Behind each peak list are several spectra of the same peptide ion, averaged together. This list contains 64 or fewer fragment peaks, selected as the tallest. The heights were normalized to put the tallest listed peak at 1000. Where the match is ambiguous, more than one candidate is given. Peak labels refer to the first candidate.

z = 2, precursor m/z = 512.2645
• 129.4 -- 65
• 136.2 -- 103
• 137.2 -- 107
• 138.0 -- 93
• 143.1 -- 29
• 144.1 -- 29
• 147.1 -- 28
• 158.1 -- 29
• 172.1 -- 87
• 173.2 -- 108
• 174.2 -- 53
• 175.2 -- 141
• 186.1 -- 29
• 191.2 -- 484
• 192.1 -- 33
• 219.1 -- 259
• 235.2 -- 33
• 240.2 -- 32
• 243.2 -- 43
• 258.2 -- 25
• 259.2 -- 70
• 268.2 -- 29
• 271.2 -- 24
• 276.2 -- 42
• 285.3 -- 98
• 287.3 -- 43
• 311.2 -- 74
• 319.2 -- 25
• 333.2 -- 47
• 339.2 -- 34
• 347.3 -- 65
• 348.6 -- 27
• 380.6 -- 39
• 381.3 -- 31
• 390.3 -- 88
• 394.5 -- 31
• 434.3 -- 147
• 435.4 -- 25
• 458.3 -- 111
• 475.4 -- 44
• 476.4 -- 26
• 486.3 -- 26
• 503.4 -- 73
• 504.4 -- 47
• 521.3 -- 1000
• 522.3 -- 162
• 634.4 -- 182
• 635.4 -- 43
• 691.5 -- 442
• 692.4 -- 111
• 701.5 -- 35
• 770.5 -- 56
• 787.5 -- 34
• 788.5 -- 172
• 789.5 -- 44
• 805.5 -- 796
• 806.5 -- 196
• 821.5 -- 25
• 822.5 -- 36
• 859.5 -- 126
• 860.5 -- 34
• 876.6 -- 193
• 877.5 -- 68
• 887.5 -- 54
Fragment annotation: 175.2 = y1 +R, 276.2 = y2 +T, 347.3 = y3 +A, 434.3 = y4 +S, 521.3 = y5 +S, 634.4 = y6 +I, 691.5 = y7 +G, 805.5 = y8 +N, 876.6 = y9 +A, 219.1 = b2 +FA, 333.2 = b3 +N, 390.3 = b4 +G, 158.1 = y1-NH3, 258.2 = y2-H2O, 259.2 = y2-NH3, 787.5 = y8-H2O, 788.5 = y8-NH3, 859.5 = y9-NH3, 486.3 = b5-NH3, 191.2 = a2, 475.4 = a5, 821.5 = a9, 435.4 = y4 iso1, 522.3 = y5 iso1, 635.4 = y6 iso1, 692.4 = y7 iso1, 789.5 = y8-NH3 iso1, 806.5 = y8 iso1, 860.5 = y9-NH3 iso1, 877.5 = y9 iso1
Peptide candidates:
- FANGISSATR (0.99)
Explained intensity: 74%; Residues whose order the peaks leave open: none

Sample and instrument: The sample material stems from Zea mays. Fragmentation was done with HCD. Fragment m/z values are accurate only to about 0.5.